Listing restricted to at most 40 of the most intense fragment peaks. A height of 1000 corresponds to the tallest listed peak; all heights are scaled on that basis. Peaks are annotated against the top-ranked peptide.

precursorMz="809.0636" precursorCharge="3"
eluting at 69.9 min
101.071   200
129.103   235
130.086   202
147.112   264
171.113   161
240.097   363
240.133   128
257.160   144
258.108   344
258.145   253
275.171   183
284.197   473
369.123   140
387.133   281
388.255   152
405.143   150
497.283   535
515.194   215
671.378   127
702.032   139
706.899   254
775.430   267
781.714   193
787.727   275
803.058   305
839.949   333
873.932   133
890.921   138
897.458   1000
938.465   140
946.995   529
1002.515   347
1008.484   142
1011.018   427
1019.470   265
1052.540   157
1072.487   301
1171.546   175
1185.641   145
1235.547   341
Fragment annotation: 101.071 -> imm(Q); 129.103 -> y(1)-H2O; 130.086 -> y(1)-NH3; 147.112 -> y(1); 240.097 -> b(2)-H2O; 257.160 -> y(2)-H2O; 258.108 -> b(2); 258.145 -> y(2)-NH3; 275.171 -> y(2); 387.133 -> b(3)-H2O; 388.255 -> y(3); 405.143 -> b(3); 515.194 -> b(4)-H2O; 671.378 -> y(11)++; 706.899 -> y(12)++; 775.430 -> y(13)++; 787.727 -> precursor-CH4SO+++; 803.058 -> precursor-H2O+++; 839.949 -> y(14)++; 890.921 -> b(15)++; 897.458 -> y(15)++; 946.995 -> y(16)++; 1002.515 -> y(17)-NH3++; 1011.018 -> y(17)++; 1019.470 -> b(17)++; 1185.641 -> y(10)
Peptide candidates:
* (fo)-QTM(ox)QVDEHARPQTTLEQLQK: moderate
* QT(fo)M(ox)QVDEHARPQTTLEQLQK: very weak
Source protein: 3-ketoacyl-CoA thiolase, mitochondrial (Acaa2, Q8BWT1); Residues: 215-234

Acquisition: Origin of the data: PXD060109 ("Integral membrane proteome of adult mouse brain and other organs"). The sample under study is from Mus musculus. Recorded for this sample: genotype: wild type; material: heart; extract: integral membrane fraction (carbonate-extracted); time: adult. The peptides come from proteins digested with trypsin.